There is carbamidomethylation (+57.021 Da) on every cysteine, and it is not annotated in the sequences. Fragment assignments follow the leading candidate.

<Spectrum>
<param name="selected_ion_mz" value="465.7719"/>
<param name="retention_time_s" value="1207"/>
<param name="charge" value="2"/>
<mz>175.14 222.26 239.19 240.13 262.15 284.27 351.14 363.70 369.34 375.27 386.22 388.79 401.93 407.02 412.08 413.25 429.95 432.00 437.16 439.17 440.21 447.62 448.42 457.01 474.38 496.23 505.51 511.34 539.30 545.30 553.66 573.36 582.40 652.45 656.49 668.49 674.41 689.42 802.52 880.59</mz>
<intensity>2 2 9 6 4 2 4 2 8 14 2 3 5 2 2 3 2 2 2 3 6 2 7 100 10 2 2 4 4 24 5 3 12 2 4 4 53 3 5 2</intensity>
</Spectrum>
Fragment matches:
175.14: y1 +R
262.15: y2 +S
375.27: y3 +I
474.38: y4 +V
545.30: y5 +A
674.41: y6 +E
802.52: y7 +K
401.93: y7++
386.22: b3 +QKE
656.49: y6-H2O
239.19: b2-H2O
369.34: b3-NH3
439.17: b4-H2O
440.21: b4-NH3
539.30: b5-NH3
652.45: b6-NH3
457.01: precursor-H2O++
Best hit: QKEAVISR
Chance of being right: 99%
Alternative assignments: none found
Mods: none; Chemical formula: C39H71N13O13; Backbone bonds with an ion: 7 of 7; Precursor neutral mass: 929.529 Da

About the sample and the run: Conditions of this sample: run type: fraction series; organism: Candidatus Nanohaloarchaeum antarcticus with Halorubrum lacusprofundi (enrichment co-culture); material: cells (whole cell protein extract); extract: SDS-PAGE gel slice, in-gel trypsin digest; fraction: gel slice 95-175 kDa. The protease here was trypsin. Measurements were performed with Orbitrap Fusion Lumos as the instrument. Fragment tolerance: 0.5 m/z.